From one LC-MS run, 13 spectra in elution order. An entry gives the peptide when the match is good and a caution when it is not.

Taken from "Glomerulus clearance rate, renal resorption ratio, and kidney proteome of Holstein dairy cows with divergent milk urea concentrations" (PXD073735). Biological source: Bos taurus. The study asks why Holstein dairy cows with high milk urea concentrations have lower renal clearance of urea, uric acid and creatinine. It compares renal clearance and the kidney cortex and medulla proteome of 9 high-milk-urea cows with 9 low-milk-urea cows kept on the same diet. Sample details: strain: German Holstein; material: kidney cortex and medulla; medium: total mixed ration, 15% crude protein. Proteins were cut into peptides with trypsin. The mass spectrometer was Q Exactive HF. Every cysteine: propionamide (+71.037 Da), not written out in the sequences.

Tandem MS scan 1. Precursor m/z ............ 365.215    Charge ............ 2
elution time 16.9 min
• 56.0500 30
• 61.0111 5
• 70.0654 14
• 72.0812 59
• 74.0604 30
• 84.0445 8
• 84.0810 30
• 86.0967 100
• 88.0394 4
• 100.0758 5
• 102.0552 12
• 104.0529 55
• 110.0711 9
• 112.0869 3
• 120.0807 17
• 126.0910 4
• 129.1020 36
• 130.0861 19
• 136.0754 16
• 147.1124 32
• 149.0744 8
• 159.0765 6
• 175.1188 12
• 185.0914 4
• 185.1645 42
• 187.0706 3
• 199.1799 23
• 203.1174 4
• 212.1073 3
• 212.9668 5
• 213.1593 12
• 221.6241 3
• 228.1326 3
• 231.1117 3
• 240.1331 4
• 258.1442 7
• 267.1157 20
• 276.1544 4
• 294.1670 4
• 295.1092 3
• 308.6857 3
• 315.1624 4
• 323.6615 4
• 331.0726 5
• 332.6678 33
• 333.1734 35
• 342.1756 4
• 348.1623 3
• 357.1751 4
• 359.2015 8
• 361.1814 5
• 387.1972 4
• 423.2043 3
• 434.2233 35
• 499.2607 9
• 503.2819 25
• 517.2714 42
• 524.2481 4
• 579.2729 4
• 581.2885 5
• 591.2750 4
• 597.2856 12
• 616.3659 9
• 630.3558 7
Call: VLGTPSR
Estimated probability: 60%
Alternatives: n/a
Fragment assignments: immonium P = 70.0654; immonium V = 72.0812; immonium T = 74.0604; immonium L/I = 86.0967; immonium R-NH3 = 112.0869; y1 = 175.1188; a2 = 185.1645; b2 = 213.1593; y4-H2O++ = 221.6241; y3-NH3 = 342.1756; y3 = 359.2015; y5-H2O = 499.2607; y5 = 517.2714; y6 = 630.3558

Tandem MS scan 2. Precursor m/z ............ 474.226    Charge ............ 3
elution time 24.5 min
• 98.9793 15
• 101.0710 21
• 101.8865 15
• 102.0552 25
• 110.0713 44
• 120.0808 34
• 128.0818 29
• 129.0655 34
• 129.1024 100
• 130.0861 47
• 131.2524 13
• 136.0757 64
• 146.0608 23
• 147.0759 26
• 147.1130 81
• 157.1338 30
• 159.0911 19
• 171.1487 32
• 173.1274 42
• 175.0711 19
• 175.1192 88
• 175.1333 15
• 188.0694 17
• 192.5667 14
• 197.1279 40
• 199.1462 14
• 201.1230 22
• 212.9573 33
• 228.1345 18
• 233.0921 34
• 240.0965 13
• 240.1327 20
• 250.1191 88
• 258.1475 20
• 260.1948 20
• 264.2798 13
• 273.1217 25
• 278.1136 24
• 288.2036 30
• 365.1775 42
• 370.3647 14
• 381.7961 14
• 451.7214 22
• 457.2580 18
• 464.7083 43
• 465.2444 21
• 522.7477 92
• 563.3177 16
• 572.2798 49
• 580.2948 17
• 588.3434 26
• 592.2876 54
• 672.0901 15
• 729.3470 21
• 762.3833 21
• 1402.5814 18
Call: NYVVTDHGSCVR
Estimated probability: 85%
Alternatives: n/a
Protein: Receptor protein-tyrosine kinase (EGFR, A0A3Q1MHB0)
Fragment assignments: immonium H = 110.0713; immonium Y = 136.0757; y1 = 175.1192; a2 = 250.1191; b2 = 278.1136; y6++ = 365.1775; y9++ = 522.7477; y10++ = 572.2798; y5 = 592.2876; y6 = 729.3470

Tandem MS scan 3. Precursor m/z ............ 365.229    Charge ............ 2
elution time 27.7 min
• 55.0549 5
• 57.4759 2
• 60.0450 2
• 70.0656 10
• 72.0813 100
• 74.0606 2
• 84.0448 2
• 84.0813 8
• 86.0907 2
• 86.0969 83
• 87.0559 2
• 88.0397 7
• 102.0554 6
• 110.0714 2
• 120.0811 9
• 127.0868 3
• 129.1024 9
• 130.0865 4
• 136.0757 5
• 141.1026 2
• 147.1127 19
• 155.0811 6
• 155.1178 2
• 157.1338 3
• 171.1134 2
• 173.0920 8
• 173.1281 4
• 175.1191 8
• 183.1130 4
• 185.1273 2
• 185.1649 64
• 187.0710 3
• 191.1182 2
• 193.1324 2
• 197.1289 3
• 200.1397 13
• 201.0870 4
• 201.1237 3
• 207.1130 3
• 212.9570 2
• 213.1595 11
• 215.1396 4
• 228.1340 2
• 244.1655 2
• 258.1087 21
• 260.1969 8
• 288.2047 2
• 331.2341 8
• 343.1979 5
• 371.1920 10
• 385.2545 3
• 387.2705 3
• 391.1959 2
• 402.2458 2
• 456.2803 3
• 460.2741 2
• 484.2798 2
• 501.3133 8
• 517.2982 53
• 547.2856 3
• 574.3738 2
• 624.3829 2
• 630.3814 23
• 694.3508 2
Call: VLGEAIK
Estimated probability: 95%
Alternatives: n/a
Protein: A-kinase anchoring protein 12 (AKAP12, A0A3Q1MSB2)
Fragment assignments: immonium V = 72.0813; immonium E-H2O = 84.0448; immonium K-NH3 = 84.0813; immonium L/I = 86.0969; immonium E = 102.0554; y1-H2O = 129.1024; y1-NH3 = 130.0865; y1 = 147.1127; int. AI-CO = 157.1338; int. LG = 171.1134; int. EA-CO = 173.0920; int. AI = 185.1273; a2 = 185.1649; int. GE = 187.0710; int. EA = 201.0870; b2 = 213.1595; int. GEA = 258.1087; y2 = 260.1969; y3 = 331.2341; int. LGEA = 371.1920; y4 = 460.2741; y5 = 517.2982; y6 = 630.3814

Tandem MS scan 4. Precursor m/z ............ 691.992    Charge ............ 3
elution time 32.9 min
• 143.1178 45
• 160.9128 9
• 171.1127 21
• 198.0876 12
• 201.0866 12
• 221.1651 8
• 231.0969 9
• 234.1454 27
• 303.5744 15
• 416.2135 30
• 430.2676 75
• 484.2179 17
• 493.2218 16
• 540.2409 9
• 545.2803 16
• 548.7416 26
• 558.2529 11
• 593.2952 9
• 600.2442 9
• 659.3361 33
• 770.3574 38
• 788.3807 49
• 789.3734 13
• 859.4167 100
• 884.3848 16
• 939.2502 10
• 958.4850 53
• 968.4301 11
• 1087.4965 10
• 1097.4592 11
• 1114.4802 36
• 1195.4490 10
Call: none found

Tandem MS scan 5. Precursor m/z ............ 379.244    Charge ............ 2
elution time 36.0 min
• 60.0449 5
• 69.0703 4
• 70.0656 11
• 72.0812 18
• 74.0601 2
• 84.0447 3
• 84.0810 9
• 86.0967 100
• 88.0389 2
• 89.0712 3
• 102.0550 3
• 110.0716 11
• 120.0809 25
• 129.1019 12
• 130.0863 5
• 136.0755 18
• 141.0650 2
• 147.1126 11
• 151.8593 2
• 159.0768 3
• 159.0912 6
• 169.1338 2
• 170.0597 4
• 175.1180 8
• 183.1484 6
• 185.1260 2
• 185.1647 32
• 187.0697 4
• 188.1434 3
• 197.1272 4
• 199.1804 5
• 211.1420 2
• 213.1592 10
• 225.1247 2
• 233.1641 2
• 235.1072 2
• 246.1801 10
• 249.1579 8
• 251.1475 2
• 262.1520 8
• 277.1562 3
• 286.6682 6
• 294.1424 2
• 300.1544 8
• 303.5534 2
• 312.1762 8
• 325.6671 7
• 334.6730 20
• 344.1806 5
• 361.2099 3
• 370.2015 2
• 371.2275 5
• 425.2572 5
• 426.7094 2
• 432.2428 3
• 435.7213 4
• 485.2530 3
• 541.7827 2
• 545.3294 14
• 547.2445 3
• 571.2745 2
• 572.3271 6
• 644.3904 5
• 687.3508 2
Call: IVLADVK
Estimated probability: 45%
Alternatives: IVIADVK (confidence 45%)
Fragment assignments (best match): immonium V = 72.0812; immonium K-NH3 = 84.0810; immonium L/I = 86.0967; immonium D = 88.0389; y1-H2O = 129.1019; y1-NH3 = 130.0863; y1 = 147.1126; int. AD-CO = 159.0768; int. LA = 185.1260; a2 = 185.1647; int. AD = 187.0697; b2 = 213.1592; y2 = 246.1801; int. LAD = 300.1544; y3-NH3 = 344.1806; y3 = 361.2099; y4 = 432.2428; y5 = 545.3294; y6 = 644.3904

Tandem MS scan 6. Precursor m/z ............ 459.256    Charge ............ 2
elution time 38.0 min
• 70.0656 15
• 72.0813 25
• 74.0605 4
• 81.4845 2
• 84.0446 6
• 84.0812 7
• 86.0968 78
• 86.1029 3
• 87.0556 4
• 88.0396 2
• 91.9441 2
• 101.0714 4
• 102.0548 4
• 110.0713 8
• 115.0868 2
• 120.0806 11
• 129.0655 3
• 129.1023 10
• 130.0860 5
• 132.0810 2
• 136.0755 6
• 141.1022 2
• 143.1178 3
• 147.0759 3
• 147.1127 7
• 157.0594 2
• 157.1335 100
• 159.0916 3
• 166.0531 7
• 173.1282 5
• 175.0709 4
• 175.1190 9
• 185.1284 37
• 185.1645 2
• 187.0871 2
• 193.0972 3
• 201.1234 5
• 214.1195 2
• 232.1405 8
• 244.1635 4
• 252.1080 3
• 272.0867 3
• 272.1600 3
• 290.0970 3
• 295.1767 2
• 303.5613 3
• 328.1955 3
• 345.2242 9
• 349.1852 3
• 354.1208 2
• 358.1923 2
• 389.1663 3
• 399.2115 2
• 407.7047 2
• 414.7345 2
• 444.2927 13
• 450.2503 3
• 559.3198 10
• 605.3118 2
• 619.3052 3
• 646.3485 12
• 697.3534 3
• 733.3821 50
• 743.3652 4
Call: unknown

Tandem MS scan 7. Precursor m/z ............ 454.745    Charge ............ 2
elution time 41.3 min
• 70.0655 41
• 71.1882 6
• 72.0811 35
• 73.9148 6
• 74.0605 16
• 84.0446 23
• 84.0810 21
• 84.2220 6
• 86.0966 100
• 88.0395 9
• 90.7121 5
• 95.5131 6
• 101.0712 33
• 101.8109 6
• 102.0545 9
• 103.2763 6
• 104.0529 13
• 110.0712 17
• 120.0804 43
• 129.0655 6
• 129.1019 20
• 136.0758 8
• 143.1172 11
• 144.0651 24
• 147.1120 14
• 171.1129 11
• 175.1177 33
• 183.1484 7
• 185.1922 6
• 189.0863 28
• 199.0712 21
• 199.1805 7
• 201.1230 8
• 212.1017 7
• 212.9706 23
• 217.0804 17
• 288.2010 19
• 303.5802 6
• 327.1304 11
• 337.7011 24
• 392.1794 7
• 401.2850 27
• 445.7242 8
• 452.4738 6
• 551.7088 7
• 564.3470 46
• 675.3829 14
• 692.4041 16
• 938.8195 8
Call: DTQYLLR
Estimated probability: 90%
Alternatives: n/a
Fragment assignments: immonium T = 74.0605; immonium Q-NH3 = 84.0446; immonium L/I = 86.0966; a1 = 88.0395; immonium Q = 101.0712; immonium Y = 136.0758; y1 = 175.1177; a2 = 189.0863; b2-H2O = 199.0712; b2 = 217.0804; y2 = 288.2010; b3-H2O = 327.1304; y3 = 401.2850; y4 = 564.3470; y5-NH3 = 675.3829; y5 = 692.4041

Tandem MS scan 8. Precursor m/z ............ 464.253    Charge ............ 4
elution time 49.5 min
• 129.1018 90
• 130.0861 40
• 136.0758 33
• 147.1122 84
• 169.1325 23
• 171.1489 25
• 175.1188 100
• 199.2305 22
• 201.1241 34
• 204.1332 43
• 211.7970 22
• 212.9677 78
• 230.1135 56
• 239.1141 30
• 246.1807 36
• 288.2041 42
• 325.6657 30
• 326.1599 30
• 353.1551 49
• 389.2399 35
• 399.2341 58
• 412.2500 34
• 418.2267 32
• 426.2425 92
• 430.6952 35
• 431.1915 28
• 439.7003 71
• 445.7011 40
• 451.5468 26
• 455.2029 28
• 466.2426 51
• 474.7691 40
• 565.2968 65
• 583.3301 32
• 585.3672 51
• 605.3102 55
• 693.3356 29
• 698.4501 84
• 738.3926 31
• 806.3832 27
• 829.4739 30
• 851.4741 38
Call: no confident match

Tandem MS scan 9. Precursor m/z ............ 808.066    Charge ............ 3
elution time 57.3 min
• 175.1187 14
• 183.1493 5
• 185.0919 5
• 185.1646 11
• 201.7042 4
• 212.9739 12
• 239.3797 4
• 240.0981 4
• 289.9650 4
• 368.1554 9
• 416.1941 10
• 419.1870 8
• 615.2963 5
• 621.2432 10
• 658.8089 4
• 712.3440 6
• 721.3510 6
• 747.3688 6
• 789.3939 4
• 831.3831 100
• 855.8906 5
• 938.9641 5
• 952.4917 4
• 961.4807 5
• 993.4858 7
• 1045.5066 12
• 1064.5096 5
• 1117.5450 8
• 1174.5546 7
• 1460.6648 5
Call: unassigned

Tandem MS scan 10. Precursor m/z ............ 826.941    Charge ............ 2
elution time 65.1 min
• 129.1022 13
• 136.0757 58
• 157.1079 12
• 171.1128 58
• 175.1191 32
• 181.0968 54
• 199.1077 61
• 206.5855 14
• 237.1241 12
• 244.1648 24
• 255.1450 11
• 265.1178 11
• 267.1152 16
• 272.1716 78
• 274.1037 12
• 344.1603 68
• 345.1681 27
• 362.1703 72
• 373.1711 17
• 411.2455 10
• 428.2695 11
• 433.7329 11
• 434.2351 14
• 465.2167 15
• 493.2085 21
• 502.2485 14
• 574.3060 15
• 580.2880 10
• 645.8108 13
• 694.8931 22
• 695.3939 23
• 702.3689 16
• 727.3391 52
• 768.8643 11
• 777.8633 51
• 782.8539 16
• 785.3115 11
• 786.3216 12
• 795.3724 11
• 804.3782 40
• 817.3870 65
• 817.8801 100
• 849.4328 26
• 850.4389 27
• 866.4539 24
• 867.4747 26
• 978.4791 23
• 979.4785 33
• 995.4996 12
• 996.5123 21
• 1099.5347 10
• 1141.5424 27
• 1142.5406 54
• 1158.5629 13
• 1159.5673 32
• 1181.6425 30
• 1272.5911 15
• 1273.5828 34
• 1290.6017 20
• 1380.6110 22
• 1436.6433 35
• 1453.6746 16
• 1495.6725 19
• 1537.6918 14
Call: SEGVVPSPVSLVPEEK
Estimated probability: 50%
Alternatives: HRSARGM(ox)AQVNGVPR at M+1 (confidence 5%)
Fragment assignments (best match): y1-H2O = 129.1022; b3 = 274.1037; b4 = 373.1711; y4 = 502.2485; y11 = 1181.6425

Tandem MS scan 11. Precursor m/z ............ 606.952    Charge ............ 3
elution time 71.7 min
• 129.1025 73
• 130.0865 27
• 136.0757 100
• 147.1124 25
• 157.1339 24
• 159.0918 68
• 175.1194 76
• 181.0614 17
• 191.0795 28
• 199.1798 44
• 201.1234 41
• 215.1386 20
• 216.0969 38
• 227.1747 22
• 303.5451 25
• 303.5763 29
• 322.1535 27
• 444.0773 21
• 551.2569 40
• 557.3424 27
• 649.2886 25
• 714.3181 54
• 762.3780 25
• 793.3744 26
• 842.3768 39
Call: YWGEIISQQYNFDR
Estimated probability: 90%
Alternatives: n/a
Protein: Insulin-degrading enzyme (IDE, Q24K02)
Fragment assignments: immonium Y = 136.0757; immonium W = 159.0918; y1 = 175.1194; int. II-CO = 199.1798; int. IS = 201.1234; int. SQ = 216.0969; int. II = 227.1747; a2 = 322.1535; y4 = 551.2569; b5 = 649.2886; y5 = 714.3181; b6 = 762.3780; y6 = 842.3768

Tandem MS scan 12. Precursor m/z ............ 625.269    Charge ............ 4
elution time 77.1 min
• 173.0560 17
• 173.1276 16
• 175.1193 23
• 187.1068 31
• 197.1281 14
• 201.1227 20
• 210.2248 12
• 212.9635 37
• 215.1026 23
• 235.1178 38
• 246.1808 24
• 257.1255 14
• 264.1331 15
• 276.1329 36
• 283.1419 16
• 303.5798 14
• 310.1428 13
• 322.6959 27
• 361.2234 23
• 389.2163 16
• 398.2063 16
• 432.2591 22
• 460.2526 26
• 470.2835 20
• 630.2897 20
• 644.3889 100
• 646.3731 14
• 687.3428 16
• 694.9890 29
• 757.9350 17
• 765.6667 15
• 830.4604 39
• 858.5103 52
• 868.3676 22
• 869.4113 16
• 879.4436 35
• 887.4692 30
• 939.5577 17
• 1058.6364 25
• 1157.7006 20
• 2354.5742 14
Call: none found

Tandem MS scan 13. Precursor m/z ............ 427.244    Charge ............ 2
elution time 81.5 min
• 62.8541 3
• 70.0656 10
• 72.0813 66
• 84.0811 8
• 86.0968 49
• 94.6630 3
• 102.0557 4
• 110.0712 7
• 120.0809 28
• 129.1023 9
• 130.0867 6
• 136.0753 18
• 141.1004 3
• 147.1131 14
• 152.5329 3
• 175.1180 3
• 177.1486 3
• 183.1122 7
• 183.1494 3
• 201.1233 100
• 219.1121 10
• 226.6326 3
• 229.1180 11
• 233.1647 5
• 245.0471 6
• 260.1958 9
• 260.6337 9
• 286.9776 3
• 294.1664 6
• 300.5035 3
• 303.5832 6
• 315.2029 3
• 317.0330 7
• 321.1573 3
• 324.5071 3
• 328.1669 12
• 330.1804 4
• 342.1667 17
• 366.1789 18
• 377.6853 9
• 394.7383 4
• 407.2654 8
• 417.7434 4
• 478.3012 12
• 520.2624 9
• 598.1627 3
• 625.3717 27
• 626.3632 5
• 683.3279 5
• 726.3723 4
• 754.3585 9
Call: DLFAFLK
Estimated probability: 80%
Alternatives: n/a
Fragment assignments: immonium K-NH3 = 84.0811; immonium L/I = 86.0968; immonium F = 120.0809; y1-H2O = 129.1023; y1-NH3 = 130.0867; y1 = 147.1131; a2 = 201.1233; int. FA = 219.1121; b2 = 229.1180; y2 = 260.1958; int. FAF = 366.1789; y3 = 407.2654; y4 = 478.3012; y5 = 625.3717